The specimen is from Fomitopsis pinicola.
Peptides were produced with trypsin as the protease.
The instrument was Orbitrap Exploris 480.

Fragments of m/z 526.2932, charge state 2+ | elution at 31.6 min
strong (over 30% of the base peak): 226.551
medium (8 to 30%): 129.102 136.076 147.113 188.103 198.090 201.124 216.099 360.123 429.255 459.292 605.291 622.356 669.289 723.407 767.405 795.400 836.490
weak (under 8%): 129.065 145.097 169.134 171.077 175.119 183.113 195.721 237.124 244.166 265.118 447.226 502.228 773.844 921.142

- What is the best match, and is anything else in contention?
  {"NTLTYIQAK": "high"}

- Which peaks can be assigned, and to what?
  147.113  y1
459.292  y4
622.356  y5
723.407  y6
836.490  y7
216.099  b2
129.102  y1-H2O
201.124  y2-NH3
198.090  b2-H2O
188.103  a2
136.076  imm(Y)

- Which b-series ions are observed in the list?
  b2.

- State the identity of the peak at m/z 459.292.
  At m/z 459.292: y4, corresponding to the last 4 residues (IQAK), charge 1+.

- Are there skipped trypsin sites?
  Count: 0.

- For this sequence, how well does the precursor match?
  The calculated value is m/z 526.2928, and the resulting error is +0.8 ppm.